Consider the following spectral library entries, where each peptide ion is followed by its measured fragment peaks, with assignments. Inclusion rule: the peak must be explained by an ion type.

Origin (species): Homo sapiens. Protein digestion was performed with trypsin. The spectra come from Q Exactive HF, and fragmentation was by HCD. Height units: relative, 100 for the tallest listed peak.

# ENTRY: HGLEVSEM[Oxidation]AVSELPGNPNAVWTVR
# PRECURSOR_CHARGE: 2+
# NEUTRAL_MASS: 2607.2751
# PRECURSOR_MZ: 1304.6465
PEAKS
(195.089, 8) [b2]; (290.162, 4) [b3-H2O]; (308.172, 5) [b3]; (375.236, 6) [y3]; (437.214, 15) [b4];
(508.291, 5) [a5]; (536.284, 18) [b5]; (561.316, 14) [y4]; (623.313, 6) [b6]; (660.387, 4) [y5];
(731.422, 4) [y6]; (734.348, 4) [b7-H2O]; (752.357, 11) [b7]; (835.398, 6) [b8-CH4SO]; (899.388, 7) [b8];
(906.436, 8) [b9-CH4SO]; (942.519, 29) [y8]; (970.427, 12) [b9]; (1005.503, 14) [b10-CH4SO]; (1056.572, 4) [y9];
(1069.498, 22) [b10]; (1092.531, 3) [b11-CH4SO]; (1113.584, 5) [y10]; (1138.531, 3) [b11-H2O]; (1156.524, 5) [b11];
(1193.607, 5) [y11-NH3]; (1210.633, 100) [y11]; (1267.572, 6) [b12-H2O]; (1272.645, 42) [prec-CH4SO++]; (1285.576, 14) [b12];
(1295.641, 17) [prec-H2O++]; (1323.722, 24) [y12]; (1334.663, 20) [b13-CH4SO]; (1370.659, 4) [a13]; (1380.651, 3) [b13-H2O];
(1398.661, 35) [b13]; (1452.763, 12) [y13]; (1522.778, 3) [y14-NH3]; (1539.797, 41) [y14]; (1638.865, 16) [y15];
(1666.780, 10) [b16]; (1709.901, 13) [y16]; (1792.945, 9) [y17-CH4SO]; (1856.950, 6) [y17]; (1921.982, 4) [y18-CH4SO];
(1985.990, 3) [y18]; (2009.018, 12) [y19-CH4SO]; (2073.023, 10) [y19]; (2108.085, 4) [y20-CH4SO]; (2172.093, 5) [y20];
(2237.119, 3) [y21-CH4SO]
Chance of being right: 0.99

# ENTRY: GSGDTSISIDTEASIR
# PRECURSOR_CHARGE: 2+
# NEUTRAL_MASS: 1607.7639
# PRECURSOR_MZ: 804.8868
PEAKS
(145.061, 6) [b2]; (173.129, 22) [internal SI-CO]; (175.119, 23) [y1]; (201.124, 11) [internal SI]; (217.081, 5) [internal DT];
(260.087, 5) [internal SGD]; (274.102, 5) [internal GDT]; (317.109, 8) [b4]; (375.234, 6) [y3]; (400.144, 5) [b5-H2O];
(418.154, 7) [b5]; (446.276, 9) [y4]; (487.176, 9) [b6-H2O]; (505.187, 4) [b6]; (600.265, 7) [b7-H2O];
(676.365, 21) [y6]; (773.377, 5) [y7-H2O]; (791.389, 33) [y7]; (904.474, 27) [y8]; (991.506, 100) [y9];
(1104.592, 28) [y10]; (1191.623, 28) [y11]; (1292.673, 9) [y12]
Chance of being right: 0.99

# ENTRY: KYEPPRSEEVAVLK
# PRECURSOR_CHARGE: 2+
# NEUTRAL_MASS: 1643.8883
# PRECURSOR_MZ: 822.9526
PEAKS
(129.102, 70) [y1-H2O]; (130.087, 27) [y1-NH3]; (147.113, 65) [y1]; (242.187, 11) [y2-H2O]; (260.197, 72) [y2];
(300.157, 12) [internal EVA]; (359.268, 16) [y3]; (403.200, 11) [b3-H2O]; (421.207, 24) [b3]; (430.304, 8) [y4];
(529.370, 11) [y5]; (608.307, 11) [b10++]; (612.851, 26) [y11++]; (643.824, 100) [b11++]; (693.358, 91) [b12++];
(749.899, 38) [b13++]; (758.905, 10) [y13++]; (813.942, 13) [prec-H2O++]; (814.437, 30) [prec-NH3++]; (1116.543, 14) [b9];
(1215.609, 14) [b10]; (1224.702, 46) [y11]; (1258.642, 10) [a11]; (1286.638, 50) [b11]; (1357.720, 33) [a12];
(1385.707, 83) [b12]; (1498.808, 28) [b13]; (1499.789, 30) [y13-NH3]
Chance of being right: 0.99

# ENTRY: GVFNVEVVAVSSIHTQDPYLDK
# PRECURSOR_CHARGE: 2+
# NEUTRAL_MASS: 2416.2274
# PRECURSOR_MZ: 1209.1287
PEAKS
(361.189, 12) [internal VFN]; (375.226, 12) [y3]; (418.210, 19) [b4]; (500.249, 21) [b5-NH3]; (517.277, 29) [b5];
(629.297, 23) [b6-NH3]; (635.340, 100) [y5]; (646.322, 24) [b6]; (728.369, 25) [b7-NH3]; (745.390, 31) [b7];
(750.364, 16) [y6]; (827.436, 11) [b8-NH3]; (844.469, 18) [b8]; (915.496, 22) [b9]; (979.476, 30) [y8];
(1116.533, 40) [y9]; (1200.117, 16) [prec-H2O++]; (1229.607, 11) [y10]; (1316.649, 28) [y11]; (1385.665, 12) [y12-H2O];
(1403.684, 83) [y12]; (1502.750, 47) [y13]; (1555.782, 14) [y14-H2O]; (1573.792, 74) [y14]; (1672.855, 70) [y15];
(1771.916, 32) [y16]; (1782.917, 32) [b17]; (1900.974, 42) [y17]
Chance of being right: 0.99